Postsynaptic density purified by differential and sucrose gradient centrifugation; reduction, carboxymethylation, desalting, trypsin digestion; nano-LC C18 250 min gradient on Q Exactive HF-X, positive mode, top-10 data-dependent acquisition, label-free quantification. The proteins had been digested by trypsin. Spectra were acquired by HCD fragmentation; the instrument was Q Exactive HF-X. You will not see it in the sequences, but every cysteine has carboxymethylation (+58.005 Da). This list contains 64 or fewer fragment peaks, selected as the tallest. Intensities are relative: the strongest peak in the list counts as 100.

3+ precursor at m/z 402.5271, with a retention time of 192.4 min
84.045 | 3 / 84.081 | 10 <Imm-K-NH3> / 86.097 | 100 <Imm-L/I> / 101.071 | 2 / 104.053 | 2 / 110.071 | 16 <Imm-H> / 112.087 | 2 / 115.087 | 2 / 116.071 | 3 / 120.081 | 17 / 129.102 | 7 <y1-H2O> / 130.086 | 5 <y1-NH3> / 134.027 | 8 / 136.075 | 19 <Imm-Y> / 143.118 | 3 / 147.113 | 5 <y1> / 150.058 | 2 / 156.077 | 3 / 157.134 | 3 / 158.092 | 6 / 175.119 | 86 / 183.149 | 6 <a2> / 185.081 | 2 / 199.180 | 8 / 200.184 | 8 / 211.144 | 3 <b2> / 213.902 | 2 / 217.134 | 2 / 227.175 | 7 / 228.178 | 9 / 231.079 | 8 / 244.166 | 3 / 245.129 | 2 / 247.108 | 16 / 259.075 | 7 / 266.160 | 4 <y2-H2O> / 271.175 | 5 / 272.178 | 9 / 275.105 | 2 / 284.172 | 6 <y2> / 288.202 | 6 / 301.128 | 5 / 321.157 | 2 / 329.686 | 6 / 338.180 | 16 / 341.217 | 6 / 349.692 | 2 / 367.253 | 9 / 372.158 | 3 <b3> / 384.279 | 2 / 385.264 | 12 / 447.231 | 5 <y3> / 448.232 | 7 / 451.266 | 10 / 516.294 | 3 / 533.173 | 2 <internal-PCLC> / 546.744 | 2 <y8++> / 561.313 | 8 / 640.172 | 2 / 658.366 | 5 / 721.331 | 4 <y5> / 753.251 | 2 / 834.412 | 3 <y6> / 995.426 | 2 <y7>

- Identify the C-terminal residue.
  Lysine, i.e. K.

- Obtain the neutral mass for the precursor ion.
  1204.559 Da, the result of (m/z minus 1.00728) times 3.

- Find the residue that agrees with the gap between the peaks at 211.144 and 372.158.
  The match is cysteine (C) with carboxymethylation: gap 161.014, residue mass 161.015.

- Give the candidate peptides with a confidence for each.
  1. LPCLCIYHK (confidence 99%)

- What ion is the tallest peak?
  The annotation at m/z 86.097 is Imm-L/I, which stands for the immonium ion of leucine or isoleucine.

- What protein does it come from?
  E3 ubiquitin-protein ligase ZNRF1 (Znrf1, Q91V17, Mus musculus), residues 200 to 208 (not unique: other genes encoding it, 3).

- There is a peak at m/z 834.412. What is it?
  Peak at m/z 834.412, assigned y6: the last 6 residues (LCIYHK), charge 1+.

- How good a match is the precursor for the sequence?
  The m/z calculates to 402.5280, so the error is -2.1 ppm.